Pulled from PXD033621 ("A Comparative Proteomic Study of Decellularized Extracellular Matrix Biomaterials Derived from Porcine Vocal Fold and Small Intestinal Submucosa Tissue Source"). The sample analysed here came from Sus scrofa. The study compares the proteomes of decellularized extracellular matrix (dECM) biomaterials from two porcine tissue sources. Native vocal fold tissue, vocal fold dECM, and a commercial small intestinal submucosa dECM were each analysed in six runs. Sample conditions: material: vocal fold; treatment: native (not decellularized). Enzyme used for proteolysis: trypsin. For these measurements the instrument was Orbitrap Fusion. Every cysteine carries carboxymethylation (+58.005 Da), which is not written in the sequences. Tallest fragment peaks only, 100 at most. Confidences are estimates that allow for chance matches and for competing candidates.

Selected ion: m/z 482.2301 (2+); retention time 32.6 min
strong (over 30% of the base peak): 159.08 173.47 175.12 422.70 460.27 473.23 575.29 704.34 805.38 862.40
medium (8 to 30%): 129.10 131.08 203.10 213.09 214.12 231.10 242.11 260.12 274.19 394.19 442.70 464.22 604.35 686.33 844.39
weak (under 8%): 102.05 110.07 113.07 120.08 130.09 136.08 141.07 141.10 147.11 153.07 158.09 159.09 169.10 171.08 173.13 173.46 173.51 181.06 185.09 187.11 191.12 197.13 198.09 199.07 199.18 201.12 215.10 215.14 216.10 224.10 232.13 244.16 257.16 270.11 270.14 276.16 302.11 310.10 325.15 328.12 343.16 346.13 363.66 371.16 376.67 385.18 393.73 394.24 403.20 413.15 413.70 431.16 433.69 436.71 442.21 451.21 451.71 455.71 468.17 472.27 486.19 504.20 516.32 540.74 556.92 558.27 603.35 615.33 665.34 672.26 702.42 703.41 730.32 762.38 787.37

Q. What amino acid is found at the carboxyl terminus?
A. Arginine, written R.

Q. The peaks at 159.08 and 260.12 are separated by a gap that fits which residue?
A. The separation is 101.04, consistent with threonine (T) at residue mass 101.05.

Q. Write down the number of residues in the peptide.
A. 8 amino acid residues.

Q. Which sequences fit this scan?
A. TGTEDWVR 99%

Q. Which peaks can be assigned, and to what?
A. 102.05 imm. E, 131.08 a2, 141.07 b2-H2O, 158.09 y1-NH3, 159.08 b2, 159.09 imm. W, 175.12 y1, 203.10 internal TE-CO, 213.09 internal TE-H2O, 231.10 internal TE, 232.13 a3, 242.11 b3-H2O, 257.16 y2-NH3, 260.12 b3, 274.19 y2, 302.11 internal DW, 328.12 internal TED-H2O, 346.13 internal TED, 371.16 b4-H2O, 394.19 y6-H2O(2+), 403.20 y6(2+), 413.15 internal EDW-H2O, 422.70 y7-H2O(2+), 431.16 internal EDW, 460.27 y3, 473.23 precursor-H2O(2+), 486.19 b5-H2O, 504.20 b5, 558.27 y4-NH3, 575.29 y4, 672.26 b6-H2O, 686.33 y5-H2O, 704.34 y5, 787.37 y6-H2O, 805.38 y6, 844.39 y7-H2O, 862.40 y7

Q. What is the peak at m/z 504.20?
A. The peak at m/z 504.20 comes from b5, that is, the first 5 residues (TGTED), charge 1+.

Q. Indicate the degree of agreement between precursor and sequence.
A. Since the calculated m/z is 482.2302, the error works out to -0.1 ppm.

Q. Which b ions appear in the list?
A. b2, b3 and b5.